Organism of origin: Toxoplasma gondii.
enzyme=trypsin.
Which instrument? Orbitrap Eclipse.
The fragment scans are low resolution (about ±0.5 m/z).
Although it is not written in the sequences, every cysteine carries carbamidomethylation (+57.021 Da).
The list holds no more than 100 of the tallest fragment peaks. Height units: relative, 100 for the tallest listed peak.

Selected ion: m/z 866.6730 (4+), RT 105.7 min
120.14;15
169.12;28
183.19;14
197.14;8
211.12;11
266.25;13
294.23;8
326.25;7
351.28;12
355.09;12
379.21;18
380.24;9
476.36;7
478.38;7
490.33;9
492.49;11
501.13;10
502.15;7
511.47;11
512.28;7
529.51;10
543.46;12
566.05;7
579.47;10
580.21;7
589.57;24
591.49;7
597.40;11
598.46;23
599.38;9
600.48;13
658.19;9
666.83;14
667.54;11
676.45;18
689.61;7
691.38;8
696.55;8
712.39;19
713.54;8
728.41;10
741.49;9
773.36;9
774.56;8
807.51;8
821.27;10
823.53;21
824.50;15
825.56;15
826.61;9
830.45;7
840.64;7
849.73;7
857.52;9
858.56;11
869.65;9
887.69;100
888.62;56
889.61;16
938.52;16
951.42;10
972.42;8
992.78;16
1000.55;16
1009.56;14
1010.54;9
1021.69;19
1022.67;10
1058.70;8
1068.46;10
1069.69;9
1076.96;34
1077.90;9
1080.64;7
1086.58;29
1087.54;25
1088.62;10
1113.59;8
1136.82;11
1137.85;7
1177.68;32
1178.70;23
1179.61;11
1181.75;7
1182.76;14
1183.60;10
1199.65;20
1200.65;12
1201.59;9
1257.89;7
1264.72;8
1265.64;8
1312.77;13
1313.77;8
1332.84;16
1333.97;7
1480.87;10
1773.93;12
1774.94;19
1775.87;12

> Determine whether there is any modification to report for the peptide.
No, none.

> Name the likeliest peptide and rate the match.
QAPGTGSEEDNILPAPLPPVSESPAADFWSLRD
Estimated probability: 99%

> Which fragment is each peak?
120.14 = F immonium; 183.19 = b2-NH3; 326.25 = a4; 490.33 = y4; 589.57 = y10++; 676.45 = y5; 728.41 = b8; 823.53 = y6; 824.50 = y6 isotope; 857.52 = b9; 887.69 = y16++; 938.52 = y7; 972.42 = b10; 992.78 = y18++ or b20++; 1009.56 = y8; 1010.54 = y8 isotope; 1076.96 = y20++; 1080.64 = y9; 1086.58 = b11; 1087.54 = b11 isotope; 1177.68 = y10; 1178.70 = y10 isotope; 1199.65 = b12; 1200.65 = b12 isotope; 1264.72 = y11; 1265.64 = y11 isotope; 1312.77 = b13; 1313.77 = b13 isotope; 1480.87 = b15 or y13; 1773.93 = y16